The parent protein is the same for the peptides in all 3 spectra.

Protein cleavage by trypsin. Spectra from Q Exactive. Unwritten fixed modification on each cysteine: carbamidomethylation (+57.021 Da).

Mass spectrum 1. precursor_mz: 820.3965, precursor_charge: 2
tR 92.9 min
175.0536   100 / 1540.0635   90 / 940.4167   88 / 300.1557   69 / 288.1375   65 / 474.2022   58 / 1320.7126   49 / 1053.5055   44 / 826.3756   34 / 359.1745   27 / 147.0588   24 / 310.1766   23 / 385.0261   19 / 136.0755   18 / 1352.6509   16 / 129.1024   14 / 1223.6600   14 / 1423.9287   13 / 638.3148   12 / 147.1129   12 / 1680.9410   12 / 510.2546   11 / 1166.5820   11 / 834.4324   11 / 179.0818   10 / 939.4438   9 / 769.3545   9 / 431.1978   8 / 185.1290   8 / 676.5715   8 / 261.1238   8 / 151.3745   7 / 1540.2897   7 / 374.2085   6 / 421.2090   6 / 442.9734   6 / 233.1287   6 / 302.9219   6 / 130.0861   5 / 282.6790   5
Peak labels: y1 147.1129; y2 310.1766; y4 510.2546; y5 638.3148; y6 769.3545; y7 826.3756; y8 940.4167; y9 1053.5055; y10 1166.5820; y12 1352.6509; b1 175.0536; b2 288.1375; b3 359.1745; b4 474.2022; y1-H2O 129.1024; y1-NH3 130.0861; y3-H2O 421.2090; a1 147.0588; internal IA 185.1290; internal IAD 300.1557; Imm-Y 136.0755
Best hit: (+43.01)-MIADLLNGMQAEYK
Probability correct: 0.90

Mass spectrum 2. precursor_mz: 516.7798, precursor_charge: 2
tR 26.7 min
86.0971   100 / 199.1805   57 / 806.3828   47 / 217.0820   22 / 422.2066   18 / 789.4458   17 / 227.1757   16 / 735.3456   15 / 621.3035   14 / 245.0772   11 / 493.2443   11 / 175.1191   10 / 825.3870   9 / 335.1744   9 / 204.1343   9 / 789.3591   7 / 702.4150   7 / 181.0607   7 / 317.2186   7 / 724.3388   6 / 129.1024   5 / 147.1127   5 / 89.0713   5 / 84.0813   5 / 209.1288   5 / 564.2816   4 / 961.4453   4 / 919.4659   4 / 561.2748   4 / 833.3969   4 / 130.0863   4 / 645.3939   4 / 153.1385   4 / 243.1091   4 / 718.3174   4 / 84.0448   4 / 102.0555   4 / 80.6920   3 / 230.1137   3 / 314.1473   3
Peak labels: y1 147.1127; y2 204.1343; y3 335.1744; y4 422.2066; y5 493.2443; y6 564.2816; y7 621.3035; y8 735.3456; y9 806.3828; y10 919.4659; b2 227.1757; y1-H2O 129.1024; y1-NH3 130.0863; y8-NH3 718.3174; y9-NH3 789.3591; a2 199.1805; internal AAS 230.1137; internal ANG 243.1091; internal ANGA 314.1473; Imm-K-NH3 84.0813; Imm-L/I 86.0971
Best hit: IIANGAASMGK
Probability correct: 0.99

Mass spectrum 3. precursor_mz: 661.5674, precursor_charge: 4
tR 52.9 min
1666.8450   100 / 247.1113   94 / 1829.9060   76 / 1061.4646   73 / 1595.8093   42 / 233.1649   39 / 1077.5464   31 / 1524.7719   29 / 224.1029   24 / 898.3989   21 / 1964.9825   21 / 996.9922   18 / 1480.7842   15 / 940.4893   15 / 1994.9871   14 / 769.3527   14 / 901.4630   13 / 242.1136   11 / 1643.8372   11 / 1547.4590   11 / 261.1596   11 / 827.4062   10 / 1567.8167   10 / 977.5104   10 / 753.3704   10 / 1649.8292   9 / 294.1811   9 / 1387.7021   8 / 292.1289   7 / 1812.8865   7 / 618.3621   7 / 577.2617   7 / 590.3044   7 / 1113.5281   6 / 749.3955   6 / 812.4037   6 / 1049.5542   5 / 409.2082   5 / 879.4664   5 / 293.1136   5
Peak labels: y2 247.1113; b5 577.2617; b7 827.4062; b8 940.4893; b9 1077.5464; b12 1387.7021; b13 1524.7719; b14 1595.8093; b15 1666.8450; b16 1829.9060; b17^2+ 996.9922; b15-NH3 1649.8292; b16-NH3 1812.8865; a9 1049.5542; a14 1567.8167; internal PGS-H2O 224.1029; internal PGS 242.1136; internal YQ 292.1289; internal EY 293.1136; internal PVNHAA 590.3044
Best hit: GEYQVIHLHPVNHAAYYPGSYPM
Probability correct: 0.99

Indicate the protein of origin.
Pyridine nucleotide-disulfide oxidoreductase (FUT82_17000, A0A0B7GSM5, Treponema phagedenis).

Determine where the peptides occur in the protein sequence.
MIADLLNGMQAEYK (308-321), GEYQVIHLHPVNHAAYYPGSYPM (348-370), IIANGAASMGK (675-685).

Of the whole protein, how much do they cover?
48 of its 808 residues (6%).